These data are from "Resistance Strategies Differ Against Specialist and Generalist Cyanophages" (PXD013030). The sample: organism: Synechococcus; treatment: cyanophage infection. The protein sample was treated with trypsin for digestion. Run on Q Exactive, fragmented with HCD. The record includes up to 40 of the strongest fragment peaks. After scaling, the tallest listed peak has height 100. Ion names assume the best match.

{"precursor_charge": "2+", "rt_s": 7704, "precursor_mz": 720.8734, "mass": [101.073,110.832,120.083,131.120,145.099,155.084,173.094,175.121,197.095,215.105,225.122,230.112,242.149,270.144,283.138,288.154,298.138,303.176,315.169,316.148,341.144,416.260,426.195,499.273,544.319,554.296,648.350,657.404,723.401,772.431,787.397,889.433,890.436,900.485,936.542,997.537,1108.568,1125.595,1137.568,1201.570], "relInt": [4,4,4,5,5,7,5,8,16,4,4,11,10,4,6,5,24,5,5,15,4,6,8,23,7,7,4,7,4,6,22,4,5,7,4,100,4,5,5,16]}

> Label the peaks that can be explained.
[(175.121, "y_1"), (197.095, "b_2-18"), (215.105, "b_2"), (230.112, "int. TQ"), (242.149, "int. LQ"), (288.154, "a_3"), (298.138, "b_3-18"), (303.176, "y_2"), (316.148, "b_3"), (341.144, "int. PQD"), (416.260, "y_3"), (426.195, "b_4-18"), (499.273, "y_8^2+"), (544.319, "y_4"), (554.296, "y_9-18^2+"), (657.404, "y_5"), (772.431, "y_6"), (900.485, "y_7"), (997.537, "y_8"), (1108.568, "y_9-17"), (1125.595, "y_9")]

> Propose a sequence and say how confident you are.
[Acetyl]-TATQPQDLQLQR
Reliability: 99%

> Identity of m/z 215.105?
m/z 215.105 is due to b_2, that is, the first 2 residues (TA), charge 1+.

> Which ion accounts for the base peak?
m/z 997.537, ion y_8, the last 8 residues (PQDLQLQR), charge 1+.

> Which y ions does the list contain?
y1, y2, y3, y4, y5, y6, y7, y8 and y9.